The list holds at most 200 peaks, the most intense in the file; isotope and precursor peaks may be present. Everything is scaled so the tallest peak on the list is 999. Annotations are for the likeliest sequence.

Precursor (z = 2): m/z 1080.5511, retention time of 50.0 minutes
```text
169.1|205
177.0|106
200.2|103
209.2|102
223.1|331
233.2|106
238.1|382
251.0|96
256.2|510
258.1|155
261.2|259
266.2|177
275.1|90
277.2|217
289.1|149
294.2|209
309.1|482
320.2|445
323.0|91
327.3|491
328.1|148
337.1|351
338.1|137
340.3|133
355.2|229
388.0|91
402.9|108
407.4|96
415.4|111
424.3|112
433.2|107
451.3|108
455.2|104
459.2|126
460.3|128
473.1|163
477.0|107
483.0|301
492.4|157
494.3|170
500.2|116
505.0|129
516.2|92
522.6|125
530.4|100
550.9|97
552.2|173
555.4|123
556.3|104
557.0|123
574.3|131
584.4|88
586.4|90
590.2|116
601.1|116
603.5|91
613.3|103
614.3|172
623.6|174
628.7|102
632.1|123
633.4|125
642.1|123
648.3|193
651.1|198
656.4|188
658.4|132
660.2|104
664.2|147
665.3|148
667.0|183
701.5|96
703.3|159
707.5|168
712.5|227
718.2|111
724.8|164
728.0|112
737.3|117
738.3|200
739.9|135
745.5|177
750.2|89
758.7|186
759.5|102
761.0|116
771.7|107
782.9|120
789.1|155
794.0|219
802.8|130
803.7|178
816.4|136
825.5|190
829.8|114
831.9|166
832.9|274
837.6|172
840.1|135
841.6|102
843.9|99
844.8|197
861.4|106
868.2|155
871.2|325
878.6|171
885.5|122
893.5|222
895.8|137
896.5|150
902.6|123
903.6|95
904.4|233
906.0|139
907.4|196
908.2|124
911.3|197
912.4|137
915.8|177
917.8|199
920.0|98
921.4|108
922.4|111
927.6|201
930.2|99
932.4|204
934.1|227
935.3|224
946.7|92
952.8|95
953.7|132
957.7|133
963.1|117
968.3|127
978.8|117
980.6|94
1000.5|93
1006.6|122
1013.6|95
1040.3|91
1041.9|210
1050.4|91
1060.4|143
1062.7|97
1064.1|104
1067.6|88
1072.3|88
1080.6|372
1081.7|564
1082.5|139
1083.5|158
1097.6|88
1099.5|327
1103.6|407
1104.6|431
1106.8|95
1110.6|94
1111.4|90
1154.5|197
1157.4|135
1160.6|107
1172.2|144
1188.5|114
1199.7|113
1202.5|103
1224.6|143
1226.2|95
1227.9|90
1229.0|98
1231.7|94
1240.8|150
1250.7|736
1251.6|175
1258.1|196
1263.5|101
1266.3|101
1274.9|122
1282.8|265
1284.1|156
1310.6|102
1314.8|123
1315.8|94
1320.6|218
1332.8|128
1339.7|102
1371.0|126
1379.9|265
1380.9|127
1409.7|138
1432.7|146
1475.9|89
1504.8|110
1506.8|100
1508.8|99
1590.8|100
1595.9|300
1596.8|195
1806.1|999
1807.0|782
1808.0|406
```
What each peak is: y16+ (1806.1), y16+ iso1 (1807.0), y11+ (1250.7), b3+ (256.2), a4+ (327.3), y10+ (1103.6), b3-H2O+ (238.1), b4-H2O+ (337.1), y14+ (1595.9), y12+ (1379.9), b4+ (355.2), y8+ (893.5), b2+ (169.1), b11+ (1154.5), y14+ iso1 (1596.8), y11+ iso1 (1251.6), y6+ (707.5), y4+ (492.4), y12+ iso1 (1380.9), y9+ (1006.6), a5+ (424.3), y13+ (1508.8)
Likeliest peptide: PASVPISEEFPLSVTNPYGR (confident)
Elemental formula: C98H150N24O31
Precursor error: -1.0 ppm
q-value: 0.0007
Species: Ruminiclostridium cellulolyticum
Measured neutral mass: 2159.088 Da
Cleavage: one end was not made by the enzyme

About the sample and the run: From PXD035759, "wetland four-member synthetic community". Conditions of this sample: organism: Ruminiclostridium cellulolyticum + Desulfovibrio vulgaris + Methanospirillum hungatei + Methanosaeta concilii; strain: H10 + Hildenborough + JF-1 + GP6; material: cells (quad-culture cell pellet); medium: modified VM medium with 10 g/L cellulose. Proteolysis: trypsin. Setup: LTQ Orbitrap Elite, HCD. Fragment tolerance: 0.5 m/z.